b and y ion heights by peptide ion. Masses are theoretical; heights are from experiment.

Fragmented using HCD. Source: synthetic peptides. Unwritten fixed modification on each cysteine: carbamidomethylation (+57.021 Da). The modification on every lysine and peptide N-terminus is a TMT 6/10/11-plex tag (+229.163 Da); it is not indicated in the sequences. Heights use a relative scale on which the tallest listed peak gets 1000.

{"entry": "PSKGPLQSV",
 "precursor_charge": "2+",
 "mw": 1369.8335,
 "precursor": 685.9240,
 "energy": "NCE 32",
 "data": [[583.869, 1000, "b7(2+)"], [627.385, 490, "b8(2+)"], [519.839, 410, "b6(2+)"], [414.771, 100, "b4(2+)"], [771.513, 70, "b3"], [1038.671, 50, "b6"], [333.177, 40, "y3"], [414.255, 40, "b2"], [828.534, 40, "b4"], [957.593, 40, "y7"], [600.335, 30, "y6"], [1044.625, 30, "y8"], [118.086, 20, "y1"], [205.118, 20, "y2"], [463.297, 20, "b5(2+)"], [543.314, 20, "y5"]]}

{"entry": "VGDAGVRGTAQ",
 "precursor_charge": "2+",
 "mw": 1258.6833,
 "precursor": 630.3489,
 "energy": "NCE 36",
 "data": [[759.411, 1000, "y8"], [501.287, 960, "b3"], [931.459, 390, "y10"], [557.314, 280, "b10(2+)"], [329.239, 230, "b1"], [147.076, 200, "y1"], [442.761, 200, "b7(2+)"], [728.414, 200, "b6"], [629.346, 190, "b5"], [218.114, 140, "y2"], [521.796, 110, "b9(2+)"], [631.352, 100, "y6"], [572.324, 90, "b4"], [688.374, 70, "y7"], [386.260, 60, "b2"], [874.438, 60, "y9"], [471.272, 50, "b8(2+)"]]}

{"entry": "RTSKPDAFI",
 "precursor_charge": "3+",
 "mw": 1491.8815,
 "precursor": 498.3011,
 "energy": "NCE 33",
 "data": [[572.348, 1000, "b6(2+)"], [607.867, 819, "b7(2+)"], [681.401, 637, "b8(2+)"], [460.276, 546, "y6(2+)"], [132.102, 454, "y1"], [466.308, 454, "b4(2+)"], [279.170, 364, "y2"], [193.639, 91, "b1(2+)"], [562.287, 91, "y5"]]}

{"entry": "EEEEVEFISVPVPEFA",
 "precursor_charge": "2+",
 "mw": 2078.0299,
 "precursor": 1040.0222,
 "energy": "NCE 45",
 "data": [[746.341, 1000, "b4"], [974.452, 670, "b6"], [845.409, 460, "b5"], [617.298, 390, "b3"], [488.255, 280, "b2"], [237.123, 270, "y2"], [359.213, 240, "b1"], [463.219, 180, "y4"], [1121.520, 150, "b7"], [1234.604, 30, "b8"], [366.166, 20, "y3"], [562.287, 10, "y5"]]}

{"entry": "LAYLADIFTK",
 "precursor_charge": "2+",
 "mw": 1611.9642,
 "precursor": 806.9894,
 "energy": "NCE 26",
 "data": [[876.503, 1000, "b6"], [737.476, 970, "y4"], [690.439, 620, "b4"], [923.540, 610, "y6"], [343.254, 590, "b1"], [414.291, 540, "b2"], [1270.724, 510, "y9"], [577.355, 490, "b3"], [624.392, 460, "y3"], [1199.687, 450, "y8"], [1036.624, 430, "y7"], [761.476, 390, "b5"], [852.503, 390, "y5"], [989.587, 380, "b7"], [376.276, 330, "y1"], [477.323, 320, "y2"], [1136.655, 190, "b8"], [1237.703, 120, "b9"]]}

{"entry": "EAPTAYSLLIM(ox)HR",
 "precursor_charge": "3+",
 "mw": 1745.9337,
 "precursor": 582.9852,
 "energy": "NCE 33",
 "data": [[699.387, 1000, "b5"], [572.297, 350, "y4"], [685.381, 350, "y5"], [628.350, 330, "b4"], [430.250, 320, "b2"], [885.497, 240, "y7"], [949.483, 210, "b7"], [175.119, 170, "y1"], [459.213, 170, "y3"], [862.451, 160, "b6"], [798.465, 120, "y6"], [312.178, 110, "y2"], [359.213, 80, "b1"], [343.194, 70, "y5(2+)"], [1062.567, 70, "b8"], [286.652, 40, "y4(2+)"], [399.736, 30, "y6(2+)"], [1048.561, 30, "y8"], [443.252, 20, "y7(2+)"]]}